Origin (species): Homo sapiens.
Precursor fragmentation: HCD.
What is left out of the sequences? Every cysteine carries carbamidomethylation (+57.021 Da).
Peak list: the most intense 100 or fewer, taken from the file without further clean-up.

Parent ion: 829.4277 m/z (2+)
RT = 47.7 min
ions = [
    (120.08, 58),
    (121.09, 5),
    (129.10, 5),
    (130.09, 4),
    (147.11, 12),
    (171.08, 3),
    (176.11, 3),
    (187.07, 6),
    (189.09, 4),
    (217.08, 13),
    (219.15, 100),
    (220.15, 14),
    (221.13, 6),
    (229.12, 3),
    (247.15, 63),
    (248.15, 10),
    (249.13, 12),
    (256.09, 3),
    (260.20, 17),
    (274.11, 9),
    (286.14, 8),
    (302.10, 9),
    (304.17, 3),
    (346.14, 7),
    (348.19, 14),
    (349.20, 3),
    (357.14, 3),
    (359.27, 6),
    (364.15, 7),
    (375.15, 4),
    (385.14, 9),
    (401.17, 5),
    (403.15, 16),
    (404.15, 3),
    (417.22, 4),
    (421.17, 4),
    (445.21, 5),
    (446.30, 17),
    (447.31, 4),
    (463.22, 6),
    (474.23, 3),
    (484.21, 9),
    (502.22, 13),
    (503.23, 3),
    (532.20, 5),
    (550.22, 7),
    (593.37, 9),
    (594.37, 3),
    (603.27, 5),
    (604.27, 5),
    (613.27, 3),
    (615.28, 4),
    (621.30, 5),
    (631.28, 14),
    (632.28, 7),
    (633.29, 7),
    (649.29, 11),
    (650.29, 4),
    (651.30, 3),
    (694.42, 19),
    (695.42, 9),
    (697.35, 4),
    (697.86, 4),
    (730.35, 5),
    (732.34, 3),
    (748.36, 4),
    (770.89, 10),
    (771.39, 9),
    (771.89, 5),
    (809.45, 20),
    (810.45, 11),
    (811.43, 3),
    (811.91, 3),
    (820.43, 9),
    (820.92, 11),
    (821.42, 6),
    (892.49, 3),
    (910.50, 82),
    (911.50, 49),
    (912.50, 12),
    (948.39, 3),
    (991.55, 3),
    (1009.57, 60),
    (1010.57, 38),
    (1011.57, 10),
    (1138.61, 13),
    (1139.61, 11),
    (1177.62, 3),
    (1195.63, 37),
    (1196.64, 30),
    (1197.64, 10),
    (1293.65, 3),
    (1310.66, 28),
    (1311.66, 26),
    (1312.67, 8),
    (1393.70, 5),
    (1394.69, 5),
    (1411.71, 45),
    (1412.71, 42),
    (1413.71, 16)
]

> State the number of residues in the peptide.
Number of residues: 15.

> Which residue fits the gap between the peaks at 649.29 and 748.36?
The gap is 99.07, which matches valine (V), residue mass 99.07.

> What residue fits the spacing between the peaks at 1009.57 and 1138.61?
Observed 129.04, residue mass 129.04, matched to glutamate (E).

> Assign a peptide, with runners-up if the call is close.
VFTDGEVTDTFSVIK - 99%

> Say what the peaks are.
- imm F, 120.08
- imm F iso1, 121.09
- y1-H2O, 129.10
- y1-NH3, 130.09
- y1, 147.11
- internal GE, 187.07
- internal TD-CO, 189.09
- internal TD, 217.08
- a2, 219.15
- a2 iso1, 220.15
- internal FT-CO, 221.13
- internal EV, 229.12
- b2, 247.15
- b2 iso1, 248.15
- internal FT, 249.13
- internal TDG-H2O, 256.09
- y2, 260.20
- internal TDG, 274.11
- internal GEV, 286.14
- internal DGE, 302.10
- internal FTD-H2O, 346.14
- b3, 348.19
- b3 iso1, 349.20
- y3, 359.27
- internal FTD, 364.15
- internal DGEV, 401.17
- internal TDGE, 403.15
- internal TDGE iso1, 404.15
- internal FTDG, 421.17
- b4-H2O, 445.21
- y4, 446.30
- y4 iso1, 447.31
- b4, 463.22
- y5, 593.37
- y5 iso1, 594.37
- a6, 621.30
- b6-H2O, 631.28
- b6-H2O iso1, 632.28
- b6, 649.29
- b6 iso1, 650.29
- y6, 694.42
- y6 iso1, 695.42
- y13-H2O++, 697.35
- y13-H2O++ iso1, 697.86
- b7-H2O, 730.35
- b7, 748.36
- y14-H2O++, 770.89
- y14-H2O++ iso1, 771.39
- y14-H2O++ iso2, 771.89
- y7, 809.45
- y7 iso1, 810.45
- precursor-H2O++, 820.43
- precursor-H2O++ iso1, 820.92
- precursor-H2O++ iso2, 821.42
- y8-H2O, 892.49
- y8, 910.50
- y8 iso1, 911.50
- y8 iso2, 912.50
- y9-H2O, 991.55
- y9, 1009.57
- y9 iso1, 1010.57
- y9 iso2, 1011.57
- y10, 1138.61
- y10 iso1, 1139.61
- y11-H2O, 1177.62
- y11, 1195.63
- y11 iso1, 1196.64
- y11 iso2, 1197.64
- y12, 1310.66
- y12 iso1, 1311.66
- y12 iso2, 1312.67
- y13-H2O, 1393.70
- y13, 1411.71
- y13 iso1, 1412.71
- y13 iso2, 1413.71